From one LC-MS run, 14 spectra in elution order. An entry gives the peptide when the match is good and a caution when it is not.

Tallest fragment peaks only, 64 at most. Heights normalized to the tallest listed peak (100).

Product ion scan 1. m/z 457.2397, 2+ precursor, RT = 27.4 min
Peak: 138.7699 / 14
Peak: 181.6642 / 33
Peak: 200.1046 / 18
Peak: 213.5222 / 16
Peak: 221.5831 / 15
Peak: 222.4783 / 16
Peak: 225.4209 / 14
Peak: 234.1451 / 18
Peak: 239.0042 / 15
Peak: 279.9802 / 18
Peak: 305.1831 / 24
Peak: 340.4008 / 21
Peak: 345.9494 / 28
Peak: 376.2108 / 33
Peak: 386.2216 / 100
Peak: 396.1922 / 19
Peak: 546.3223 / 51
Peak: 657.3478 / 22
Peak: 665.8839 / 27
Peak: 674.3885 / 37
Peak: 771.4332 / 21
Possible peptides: unidentified
Measured neutral mass: 912.465 Da

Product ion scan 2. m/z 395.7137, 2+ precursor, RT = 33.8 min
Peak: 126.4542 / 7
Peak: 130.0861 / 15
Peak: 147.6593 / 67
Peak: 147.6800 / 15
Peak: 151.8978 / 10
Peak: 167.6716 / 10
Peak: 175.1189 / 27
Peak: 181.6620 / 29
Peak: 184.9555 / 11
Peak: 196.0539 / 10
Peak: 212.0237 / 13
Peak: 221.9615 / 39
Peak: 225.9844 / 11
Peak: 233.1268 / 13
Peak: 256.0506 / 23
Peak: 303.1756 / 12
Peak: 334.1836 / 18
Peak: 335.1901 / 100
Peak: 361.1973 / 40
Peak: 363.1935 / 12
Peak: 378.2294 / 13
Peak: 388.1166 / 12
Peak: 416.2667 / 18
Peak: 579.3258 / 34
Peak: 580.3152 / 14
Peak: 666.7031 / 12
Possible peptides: {"GGPYLQR": 0.85}
Chemical formula: C35H55N11O10
Measured neutral mass: 789.413 Da
Order not shown by the fragments: G1-P3
Identified fragments:
175.1189,y1
303.1756,y2
416.2667,y3
579.3258,y4

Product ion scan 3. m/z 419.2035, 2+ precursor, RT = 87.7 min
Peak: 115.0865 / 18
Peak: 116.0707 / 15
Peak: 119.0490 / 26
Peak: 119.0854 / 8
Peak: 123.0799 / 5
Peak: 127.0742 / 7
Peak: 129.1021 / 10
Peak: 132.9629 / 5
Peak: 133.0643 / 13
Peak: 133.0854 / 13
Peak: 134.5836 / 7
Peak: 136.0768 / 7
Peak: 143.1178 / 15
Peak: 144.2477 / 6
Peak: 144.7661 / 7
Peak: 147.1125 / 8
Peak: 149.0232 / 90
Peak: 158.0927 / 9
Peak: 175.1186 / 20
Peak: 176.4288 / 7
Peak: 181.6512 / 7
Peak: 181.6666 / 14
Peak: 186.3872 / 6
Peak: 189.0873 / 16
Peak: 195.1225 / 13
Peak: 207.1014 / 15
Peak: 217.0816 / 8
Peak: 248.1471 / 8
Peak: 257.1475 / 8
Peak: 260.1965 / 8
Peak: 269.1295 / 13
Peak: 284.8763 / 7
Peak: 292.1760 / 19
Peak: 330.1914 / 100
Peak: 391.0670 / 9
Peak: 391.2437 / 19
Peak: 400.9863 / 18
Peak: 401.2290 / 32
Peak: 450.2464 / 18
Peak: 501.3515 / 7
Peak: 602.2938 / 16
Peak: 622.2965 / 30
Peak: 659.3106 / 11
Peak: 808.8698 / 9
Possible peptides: not identified
Measured neutral mass: 836.392 Da

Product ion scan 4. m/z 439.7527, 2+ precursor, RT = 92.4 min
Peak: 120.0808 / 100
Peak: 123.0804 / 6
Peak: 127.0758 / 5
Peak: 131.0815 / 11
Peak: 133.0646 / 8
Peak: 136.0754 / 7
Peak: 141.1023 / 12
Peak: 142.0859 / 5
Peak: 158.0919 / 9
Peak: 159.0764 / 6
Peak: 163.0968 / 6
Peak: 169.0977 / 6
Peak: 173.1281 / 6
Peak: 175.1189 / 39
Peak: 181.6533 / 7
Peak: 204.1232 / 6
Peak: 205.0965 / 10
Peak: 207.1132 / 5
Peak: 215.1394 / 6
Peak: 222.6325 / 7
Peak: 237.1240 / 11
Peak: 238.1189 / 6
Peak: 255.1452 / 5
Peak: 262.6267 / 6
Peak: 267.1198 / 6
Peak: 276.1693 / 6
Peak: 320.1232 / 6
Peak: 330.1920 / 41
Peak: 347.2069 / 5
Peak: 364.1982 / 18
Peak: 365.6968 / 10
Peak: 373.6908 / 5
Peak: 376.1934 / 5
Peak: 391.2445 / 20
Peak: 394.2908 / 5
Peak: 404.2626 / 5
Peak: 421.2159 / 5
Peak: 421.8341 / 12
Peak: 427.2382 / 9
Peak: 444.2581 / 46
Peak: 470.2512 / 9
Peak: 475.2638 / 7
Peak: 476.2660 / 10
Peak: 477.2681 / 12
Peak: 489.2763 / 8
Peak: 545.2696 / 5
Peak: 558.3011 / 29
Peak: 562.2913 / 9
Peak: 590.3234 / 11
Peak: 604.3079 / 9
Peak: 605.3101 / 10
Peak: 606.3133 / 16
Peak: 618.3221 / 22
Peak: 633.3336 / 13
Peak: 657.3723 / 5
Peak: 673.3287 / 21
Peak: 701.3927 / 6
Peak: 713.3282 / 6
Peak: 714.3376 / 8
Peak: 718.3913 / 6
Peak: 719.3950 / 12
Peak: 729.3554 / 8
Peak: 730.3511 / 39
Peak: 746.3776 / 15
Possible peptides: unknown
Measured neutral mass: 877.491 Da
A peptide near this m/z would explain some peaks: FGDNPATR (2+), giving y1 175.1189, b2 205.0965, y2 276.1693, b3 320.1232, y4 444.2581, y5 558.3011, y6 673.3287, y7 730.3511

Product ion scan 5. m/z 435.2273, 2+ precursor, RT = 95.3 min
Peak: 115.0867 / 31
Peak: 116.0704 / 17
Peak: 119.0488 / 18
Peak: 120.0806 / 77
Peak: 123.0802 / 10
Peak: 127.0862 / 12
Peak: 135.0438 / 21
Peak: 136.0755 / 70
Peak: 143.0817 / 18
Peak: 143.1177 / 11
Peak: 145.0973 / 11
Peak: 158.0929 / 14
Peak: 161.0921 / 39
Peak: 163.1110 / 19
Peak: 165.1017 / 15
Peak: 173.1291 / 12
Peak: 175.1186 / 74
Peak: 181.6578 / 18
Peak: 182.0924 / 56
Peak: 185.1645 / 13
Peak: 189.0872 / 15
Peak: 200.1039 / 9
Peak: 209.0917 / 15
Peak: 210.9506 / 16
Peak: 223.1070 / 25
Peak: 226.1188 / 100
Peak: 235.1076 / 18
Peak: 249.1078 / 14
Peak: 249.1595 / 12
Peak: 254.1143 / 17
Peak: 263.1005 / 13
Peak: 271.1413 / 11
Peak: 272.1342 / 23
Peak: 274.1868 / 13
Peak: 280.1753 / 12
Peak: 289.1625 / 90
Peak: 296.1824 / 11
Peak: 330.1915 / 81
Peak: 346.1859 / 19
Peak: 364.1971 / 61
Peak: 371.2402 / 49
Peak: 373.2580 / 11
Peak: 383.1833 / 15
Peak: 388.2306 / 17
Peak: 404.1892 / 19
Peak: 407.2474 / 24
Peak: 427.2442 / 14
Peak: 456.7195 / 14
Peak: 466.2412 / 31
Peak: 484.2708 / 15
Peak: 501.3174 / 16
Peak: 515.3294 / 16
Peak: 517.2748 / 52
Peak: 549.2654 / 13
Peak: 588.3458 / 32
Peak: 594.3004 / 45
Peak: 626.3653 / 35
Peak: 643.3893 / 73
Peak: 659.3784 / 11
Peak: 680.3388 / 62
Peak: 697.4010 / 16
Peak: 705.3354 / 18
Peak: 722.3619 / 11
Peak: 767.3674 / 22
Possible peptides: no reliable match
Measured neutral mass: 868.440 Da

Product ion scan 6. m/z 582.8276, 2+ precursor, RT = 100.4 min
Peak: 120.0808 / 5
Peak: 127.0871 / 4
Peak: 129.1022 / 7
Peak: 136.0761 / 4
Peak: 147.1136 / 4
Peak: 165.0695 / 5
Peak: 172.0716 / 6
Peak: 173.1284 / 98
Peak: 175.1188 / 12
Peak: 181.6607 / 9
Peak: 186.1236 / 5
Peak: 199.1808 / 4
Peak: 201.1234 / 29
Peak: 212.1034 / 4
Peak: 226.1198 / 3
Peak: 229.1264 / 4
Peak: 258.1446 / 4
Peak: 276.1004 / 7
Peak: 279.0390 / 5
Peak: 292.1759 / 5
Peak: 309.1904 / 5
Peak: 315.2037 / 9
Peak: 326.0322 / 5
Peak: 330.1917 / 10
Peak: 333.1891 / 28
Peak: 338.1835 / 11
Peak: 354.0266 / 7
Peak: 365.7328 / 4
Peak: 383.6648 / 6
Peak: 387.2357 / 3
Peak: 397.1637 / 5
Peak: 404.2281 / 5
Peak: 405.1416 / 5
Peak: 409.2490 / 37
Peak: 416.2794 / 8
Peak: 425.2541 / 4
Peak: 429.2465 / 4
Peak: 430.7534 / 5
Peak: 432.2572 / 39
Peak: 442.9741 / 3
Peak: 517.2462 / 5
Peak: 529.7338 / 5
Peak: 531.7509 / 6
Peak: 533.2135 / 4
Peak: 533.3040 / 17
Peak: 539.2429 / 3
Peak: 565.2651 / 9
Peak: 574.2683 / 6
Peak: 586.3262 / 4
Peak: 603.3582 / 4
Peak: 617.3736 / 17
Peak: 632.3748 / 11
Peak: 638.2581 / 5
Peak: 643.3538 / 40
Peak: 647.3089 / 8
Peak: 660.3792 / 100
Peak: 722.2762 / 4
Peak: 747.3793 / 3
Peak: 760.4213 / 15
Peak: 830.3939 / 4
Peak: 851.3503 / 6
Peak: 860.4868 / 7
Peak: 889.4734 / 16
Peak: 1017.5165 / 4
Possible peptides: no peptide assigned
Measured neutral mass: 1163.641 Da

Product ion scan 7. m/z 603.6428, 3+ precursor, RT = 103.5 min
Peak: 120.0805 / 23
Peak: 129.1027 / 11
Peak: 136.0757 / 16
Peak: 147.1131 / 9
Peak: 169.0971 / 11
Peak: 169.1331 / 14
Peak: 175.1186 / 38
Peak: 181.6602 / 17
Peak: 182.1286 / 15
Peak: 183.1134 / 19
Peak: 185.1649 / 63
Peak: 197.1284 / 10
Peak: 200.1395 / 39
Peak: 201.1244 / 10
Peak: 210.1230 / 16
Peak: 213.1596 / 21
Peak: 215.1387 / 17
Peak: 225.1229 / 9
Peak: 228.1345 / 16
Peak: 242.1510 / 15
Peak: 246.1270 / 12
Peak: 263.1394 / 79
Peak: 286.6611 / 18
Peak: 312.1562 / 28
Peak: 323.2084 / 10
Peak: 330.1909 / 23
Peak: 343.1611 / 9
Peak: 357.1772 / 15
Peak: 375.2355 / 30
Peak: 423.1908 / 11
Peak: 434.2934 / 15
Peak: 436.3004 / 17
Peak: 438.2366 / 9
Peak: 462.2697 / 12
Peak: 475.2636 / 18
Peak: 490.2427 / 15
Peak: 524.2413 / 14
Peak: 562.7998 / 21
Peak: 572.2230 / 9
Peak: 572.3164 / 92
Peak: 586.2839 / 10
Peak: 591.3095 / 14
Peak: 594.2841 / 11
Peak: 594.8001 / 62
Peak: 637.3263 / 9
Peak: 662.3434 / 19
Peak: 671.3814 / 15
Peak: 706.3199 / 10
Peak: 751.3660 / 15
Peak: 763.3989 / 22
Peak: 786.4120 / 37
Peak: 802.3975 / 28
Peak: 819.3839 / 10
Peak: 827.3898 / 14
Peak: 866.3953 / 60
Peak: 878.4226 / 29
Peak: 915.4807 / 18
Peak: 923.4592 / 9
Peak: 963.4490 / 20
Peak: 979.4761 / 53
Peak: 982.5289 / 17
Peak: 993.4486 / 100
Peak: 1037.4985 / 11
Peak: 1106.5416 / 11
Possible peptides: {"LQDINDQPVDVPAATGR": 0.99}
Chemical formula: C76H125N23O28
Measured neutral mass: 1807.907 Da
Order not shown by the fragments: L1-Q2, I4-Q7, P8-V9, A13-G16
Identified fragments:
175.1186,y1
225.1229,b2-NH3
242.1510,b2
286.6611,y6 2+
357.1772,b3
475.2636,y5
572.3164,y6
671.3814,y7
786.4120,y8
827.3898,b7
982.5289,y10
Likely co-fragmented peptide: VLDDTAESSLR (2+), giving b2 213.1596, y3 375.2355, y4 462.2697, y5 591.3095, y6 662.3434, y7 763.3989, y8 878.4226, y9 993.4486

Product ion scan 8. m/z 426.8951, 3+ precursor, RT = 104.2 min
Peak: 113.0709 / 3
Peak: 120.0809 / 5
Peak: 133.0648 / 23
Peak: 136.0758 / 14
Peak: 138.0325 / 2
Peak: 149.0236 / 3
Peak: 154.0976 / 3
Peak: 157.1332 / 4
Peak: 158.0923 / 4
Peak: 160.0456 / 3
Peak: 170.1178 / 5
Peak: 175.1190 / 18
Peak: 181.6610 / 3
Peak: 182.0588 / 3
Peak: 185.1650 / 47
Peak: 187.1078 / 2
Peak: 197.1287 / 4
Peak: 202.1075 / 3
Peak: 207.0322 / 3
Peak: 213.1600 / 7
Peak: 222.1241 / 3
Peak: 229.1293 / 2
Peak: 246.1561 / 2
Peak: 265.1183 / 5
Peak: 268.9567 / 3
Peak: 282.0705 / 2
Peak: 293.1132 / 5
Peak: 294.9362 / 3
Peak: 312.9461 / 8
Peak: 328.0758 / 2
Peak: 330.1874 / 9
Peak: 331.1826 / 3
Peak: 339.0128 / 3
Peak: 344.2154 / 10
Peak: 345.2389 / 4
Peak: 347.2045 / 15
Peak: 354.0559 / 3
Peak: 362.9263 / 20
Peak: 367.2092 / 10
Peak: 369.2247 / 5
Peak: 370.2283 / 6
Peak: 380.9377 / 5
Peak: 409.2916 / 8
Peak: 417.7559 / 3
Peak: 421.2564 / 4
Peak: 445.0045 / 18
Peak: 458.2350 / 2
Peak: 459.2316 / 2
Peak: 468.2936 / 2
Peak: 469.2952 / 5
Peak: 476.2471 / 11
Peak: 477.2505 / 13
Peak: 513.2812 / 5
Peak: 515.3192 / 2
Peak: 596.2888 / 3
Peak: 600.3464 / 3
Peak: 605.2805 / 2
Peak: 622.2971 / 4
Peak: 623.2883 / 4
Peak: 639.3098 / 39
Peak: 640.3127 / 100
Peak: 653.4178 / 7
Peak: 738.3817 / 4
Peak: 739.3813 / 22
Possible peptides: unknown
Measured neutral mass: 1277.663 Da

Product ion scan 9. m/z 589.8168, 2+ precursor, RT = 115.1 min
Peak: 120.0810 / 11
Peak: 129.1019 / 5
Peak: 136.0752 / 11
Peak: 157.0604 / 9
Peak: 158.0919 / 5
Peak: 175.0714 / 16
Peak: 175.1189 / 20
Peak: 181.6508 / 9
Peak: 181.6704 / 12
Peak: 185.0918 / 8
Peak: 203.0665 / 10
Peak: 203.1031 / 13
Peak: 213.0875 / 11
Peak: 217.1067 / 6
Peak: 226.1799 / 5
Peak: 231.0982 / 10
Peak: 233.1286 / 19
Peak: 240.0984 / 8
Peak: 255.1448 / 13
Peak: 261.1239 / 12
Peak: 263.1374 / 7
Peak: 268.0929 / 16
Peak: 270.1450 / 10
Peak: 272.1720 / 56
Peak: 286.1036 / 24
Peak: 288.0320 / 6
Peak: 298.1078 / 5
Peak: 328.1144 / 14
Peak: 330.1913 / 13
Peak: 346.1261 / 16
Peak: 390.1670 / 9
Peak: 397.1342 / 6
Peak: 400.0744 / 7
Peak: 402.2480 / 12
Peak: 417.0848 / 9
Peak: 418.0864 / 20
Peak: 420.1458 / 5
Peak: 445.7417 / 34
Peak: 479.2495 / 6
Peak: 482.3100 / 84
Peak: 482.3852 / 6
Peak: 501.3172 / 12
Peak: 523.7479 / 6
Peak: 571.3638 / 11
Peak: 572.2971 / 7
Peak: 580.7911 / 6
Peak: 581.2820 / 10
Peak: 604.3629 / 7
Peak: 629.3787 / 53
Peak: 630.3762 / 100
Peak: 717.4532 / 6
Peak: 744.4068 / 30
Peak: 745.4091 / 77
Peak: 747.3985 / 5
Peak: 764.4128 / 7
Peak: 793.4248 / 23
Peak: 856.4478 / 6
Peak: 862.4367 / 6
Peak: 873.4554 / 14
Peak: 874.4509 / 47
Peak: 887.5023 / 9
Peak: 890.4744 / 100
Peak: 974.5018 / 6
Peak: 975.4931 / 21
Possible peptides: {"SSIPYEVGVAR picked at isotope +1": 0.90}
Chemical formula: C52H84N14O17
Measured neutral mass: 1177.619 Da (M+1 peak)
Order not shown by the fragments: Y5-E6, G8-A10
Identified fragments:
136.0752,Imm-Y
157.0604,b2-H2O
158.0919,y1-NH3
175.0714,b2
175.1189,y1
270.1450,b3-H2O
390.1670,internal-PYE
402.2480,y4
445.7417,y8 2+
501.3172,y5
793.4248,y7
873.4554,y8-NH3
874.4509,y8-NH3 isotope
890.4744,y8

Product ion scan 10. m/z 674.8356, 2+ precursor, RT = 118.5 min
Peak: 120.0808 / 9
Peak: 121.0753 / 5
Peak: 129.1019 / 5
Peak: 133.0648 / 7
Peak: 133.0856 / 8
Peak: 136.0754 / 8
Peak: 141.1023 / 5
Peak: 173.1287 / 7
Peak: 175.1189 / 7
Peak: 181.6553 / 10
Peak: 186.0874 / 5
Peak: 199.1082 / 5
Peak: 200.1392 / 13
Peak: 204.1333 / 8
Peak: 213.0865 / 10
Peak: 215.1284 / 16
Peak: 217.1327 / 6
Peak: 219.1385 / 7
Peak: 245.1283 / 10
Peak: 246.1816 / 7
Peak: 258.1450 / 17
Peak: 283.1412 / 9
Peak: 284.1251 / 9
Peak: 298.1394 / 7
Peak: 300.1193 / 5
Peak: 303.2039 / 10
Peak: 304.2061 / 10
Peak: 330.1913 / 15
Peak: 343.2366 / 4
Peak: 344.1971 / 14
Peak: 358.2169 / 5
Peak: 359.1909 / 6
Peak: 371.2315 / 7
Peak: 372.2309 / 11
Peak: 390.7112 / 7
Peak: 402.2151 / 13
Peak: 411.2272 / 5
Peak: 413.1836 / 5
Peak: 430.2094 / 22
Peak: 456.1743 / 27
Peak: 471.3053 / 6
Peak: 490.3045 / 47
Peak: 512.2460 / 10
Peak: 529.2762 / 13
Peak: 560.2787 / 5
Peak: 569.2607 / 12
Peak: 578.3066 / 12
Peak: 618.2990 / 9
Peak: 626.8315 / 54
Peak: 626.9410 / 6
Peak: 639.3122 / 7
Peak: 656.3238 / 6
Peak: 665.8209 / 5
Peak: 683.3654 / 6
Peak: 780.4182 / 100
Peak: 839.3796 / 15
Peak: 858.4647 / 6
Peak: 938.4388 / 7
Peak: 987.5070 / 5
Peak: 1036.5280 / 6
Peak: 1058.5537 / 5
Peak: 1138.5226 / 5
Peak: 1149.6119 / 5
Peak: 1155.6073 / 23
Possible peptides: {"IPDAGDPPPWQR": 0.70}
Measured neutral mass: 1347.657 Da
Identified fragments:
175.1189,y1
284.1251,internal-PDA
390.7112,y6 2+
456.1743,internal-PDAGD
512.2460,y9 2+
569.2607,b6
618.2990,y11 2+
665.8209,precursor-H2O 2+
683.3654,y5
780.4182,y6
1138.5226,y10

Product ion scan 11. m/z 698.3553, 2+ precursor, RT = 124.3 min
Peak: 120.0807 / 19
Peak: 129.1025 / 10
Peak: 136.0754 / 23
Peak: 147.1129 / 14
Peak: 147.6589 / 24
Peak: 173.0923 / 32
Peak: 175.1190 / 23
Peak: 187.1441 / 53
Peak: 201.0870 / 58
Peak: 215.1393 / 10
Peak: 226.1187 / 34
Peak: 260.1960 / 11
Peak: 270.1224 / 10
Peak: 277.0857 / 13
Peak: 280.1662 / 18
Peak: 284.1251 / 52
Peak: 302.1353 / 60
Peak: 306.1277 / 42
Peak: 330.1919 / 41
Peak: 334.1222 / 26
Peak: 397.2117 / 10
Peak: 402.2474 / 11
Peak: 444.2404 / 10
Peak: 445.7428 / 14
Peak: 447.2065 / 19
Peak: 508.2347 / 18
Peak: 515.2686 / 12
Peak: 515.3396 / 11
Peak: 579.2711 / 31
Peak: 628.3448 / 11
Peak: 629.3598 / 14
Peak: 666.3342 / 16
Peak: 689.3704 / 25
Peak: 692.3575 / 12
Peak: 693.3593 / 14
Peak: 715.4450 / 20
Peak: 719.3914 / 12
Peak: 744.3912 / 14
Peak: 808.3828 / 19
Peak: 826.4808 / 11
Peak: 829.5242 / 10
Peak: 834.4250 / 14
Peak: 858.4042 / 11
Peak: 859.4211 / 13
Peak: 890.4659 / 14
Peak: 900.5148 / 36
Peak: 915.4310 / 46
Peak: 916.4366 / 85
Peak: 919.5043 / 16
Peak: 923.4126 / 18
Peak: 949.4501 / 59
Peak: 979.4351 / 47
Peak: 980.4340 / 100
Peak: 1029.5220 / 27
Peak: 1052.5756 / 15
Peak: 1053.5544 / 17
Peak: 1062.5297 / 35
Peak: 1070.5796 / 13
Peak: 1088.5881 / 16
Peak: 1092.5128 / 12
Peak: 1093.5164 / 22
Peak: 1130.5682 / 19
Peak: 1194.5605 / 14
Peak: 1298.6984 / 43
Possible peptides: not identified
Measured neutral mass: 1394.696 Da
A peptide near this m/z would explain some peaks: AETLGDDIAWM(ox)R (2+), giving y1 175.1190, b2 201.0870, b3 302.1353, y3 508.2347, y4 579.2711, y5 692.3575, y8 979.4351, y9 1092.5128

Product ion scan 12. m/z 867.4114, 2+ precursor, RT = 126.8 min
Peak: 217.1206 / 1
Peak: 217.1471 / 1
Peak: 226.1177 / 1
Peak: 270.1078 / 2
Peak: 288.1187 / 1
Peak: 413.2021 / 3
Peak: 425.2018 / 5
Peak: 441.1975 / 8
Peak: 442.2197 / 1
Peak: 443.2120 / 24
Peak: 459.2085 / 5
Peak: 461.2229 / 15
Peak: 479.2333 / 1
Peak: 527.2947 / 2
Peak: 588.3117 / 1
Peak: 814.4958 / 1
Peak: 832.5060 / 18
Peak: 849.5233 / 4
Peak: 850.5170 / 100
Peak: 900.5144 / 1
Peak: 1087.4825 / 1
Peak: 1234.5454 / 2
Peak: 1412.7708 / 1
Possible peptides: {"DTALVFGQMDEPPGTR": 0.90}
Chemical formula: C74H116N20O26S
Measured neutral mass: 1732.808 Da
Order not shown by the fragments: D1-A3, L4-V5, G7-E11, P12-R16
Identified fragments:
270.1078,b3-H2O
288.1187,b3
527.2947,y5
1087.4825,y10
1234.5454,y11

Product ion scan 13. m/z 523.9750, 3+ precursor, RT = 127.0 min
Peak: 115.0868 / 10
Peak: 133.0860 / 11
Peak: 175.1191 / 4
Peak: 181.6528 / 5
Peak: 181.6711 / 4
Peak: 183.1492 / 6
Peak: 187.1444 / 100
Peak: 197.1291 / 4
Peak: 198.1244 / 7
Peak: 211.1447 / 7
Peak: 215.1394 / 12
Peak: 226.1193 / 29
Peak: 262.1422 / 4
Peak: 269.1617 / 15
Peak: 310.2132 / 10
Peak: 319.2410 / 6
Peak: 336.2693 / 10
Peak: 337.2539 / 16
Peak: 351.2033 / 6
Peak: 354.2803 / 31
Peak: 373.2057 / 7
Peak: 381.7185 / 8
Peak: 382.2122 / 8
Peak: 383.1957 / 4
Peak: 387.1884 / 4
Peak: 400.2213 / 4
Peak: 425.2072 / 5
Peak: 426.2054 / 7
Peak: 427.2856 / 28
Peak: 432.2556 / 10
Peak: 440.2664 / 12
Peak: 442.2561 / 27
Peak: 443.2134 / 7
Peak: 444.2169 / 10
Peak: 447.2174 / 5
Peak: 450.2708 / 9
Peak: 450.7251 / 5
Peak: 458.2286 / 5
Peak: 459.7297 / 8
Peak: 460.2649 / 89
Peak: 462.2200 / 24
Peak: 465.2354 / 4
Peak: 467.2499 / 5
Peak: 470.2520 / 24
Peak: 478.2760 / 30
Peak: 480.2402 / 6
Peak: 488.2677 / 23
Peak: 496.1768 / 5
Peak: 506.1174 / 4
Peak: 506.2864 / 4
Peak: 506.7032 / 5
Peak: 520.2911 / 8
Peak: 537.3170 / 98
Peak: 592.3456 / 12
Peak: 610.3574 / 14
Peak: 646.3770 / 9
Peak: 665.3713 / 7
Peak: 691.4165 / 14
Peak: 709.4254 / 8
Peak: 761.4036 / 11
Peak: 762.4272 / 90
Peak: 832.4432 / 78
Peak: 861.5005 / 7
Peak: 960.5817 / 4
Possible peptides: {"QLSAPLVVPQPPAPR": 0.99}
Chemical formula: C72H120N20O19
Measured neutral mass: 1568.903 Da
Order not shown by the fragments: Q1-A4, P5-L6, P12-P14
Identified fragments:
175.1191,y1
269.1617,y5 2+
310.2132,internal-PLV
373.2057,y7-NH3 2+
381.7185,y7 2+
382.2122,b4-H2O
383.1957,b4-NH3
400.2213,b4
440.2664,y4
480.2402,b5-NH3
520.2911,y5-NH3
537.3170,y5
592.3456,b6-H2O
610.3574,b6
665.3713,y6
691.4165,b7-H2O
709.4254,b7
762.4272,y7
861.5005,y8

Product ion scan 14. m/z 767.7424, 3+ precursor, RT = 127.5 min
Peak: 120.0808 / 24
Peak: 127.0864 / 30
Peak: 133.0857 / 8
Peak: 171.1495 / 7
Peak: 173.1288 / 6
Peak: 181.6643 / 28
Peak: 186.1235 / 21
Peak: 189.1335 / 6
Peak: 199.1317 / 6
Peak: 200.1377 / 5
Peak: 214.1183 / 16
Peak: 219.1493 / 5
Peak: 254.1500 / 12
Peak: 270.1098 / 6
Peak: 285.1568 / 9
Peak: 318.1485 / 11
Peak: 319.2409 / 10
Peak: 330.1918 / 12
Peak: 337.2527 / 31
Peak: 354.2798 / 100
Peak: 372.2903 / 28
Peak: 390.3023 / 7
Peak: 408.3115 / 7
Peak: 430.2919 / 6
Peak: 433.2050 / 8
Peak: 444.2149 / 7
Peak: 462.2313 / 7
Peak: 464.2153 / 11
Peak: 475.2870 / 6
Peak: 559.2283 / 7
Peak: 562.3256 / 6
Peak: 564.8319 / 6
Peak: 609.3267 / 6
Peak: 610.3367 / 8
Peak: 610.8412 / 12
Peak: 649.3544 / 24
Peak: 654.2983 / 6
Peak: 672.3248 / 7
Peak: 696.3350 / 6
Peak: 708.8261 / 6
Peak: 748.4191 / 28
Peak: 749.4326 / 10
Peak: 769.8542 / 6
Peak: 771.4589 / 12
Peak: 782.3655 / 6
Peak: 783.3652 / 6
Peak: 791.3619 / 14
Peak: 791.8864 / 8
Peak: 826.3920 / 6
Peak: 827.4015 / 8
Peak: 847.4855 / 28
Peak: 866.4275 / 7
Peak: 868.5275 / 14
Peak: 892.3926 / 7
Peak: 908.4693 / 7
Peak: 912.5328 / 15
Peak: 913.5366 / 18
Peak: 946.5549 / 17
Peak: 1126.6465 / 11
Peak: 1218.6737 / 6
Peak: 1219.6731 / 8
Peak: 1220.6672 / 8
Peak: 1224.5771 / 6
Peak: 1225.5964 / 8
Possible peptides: {"ATVPAMIDAGNGGSIVVVSSSAGLK": 0.90}
Chemical formula: C98H169N27O34S
Measured neutral mass: 2300.205 Da
Order not shown by the fragments: A1-I15, S21-K25
Identified fragments:
254.1500,b3-H2O
475.2870,y5
562.3256,y6
564.8319,y12-H2O 2+
649.3544,y7
748.4191,y8
847.4855,y9
946.5549,y10
1224.5771,b14-H2O

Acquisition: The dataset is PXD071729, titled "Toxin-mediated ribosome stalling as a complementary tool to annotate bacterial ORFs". The specimen is from Mycobacterium tuberculosis H37Rv. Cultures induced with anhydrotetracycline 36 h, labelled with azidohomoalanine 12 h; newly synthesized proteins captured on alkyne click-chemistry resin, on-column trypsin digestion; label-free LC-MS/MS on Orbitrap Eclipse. Cleaved with trypsin. Acquired on Orbitrap Eclipse.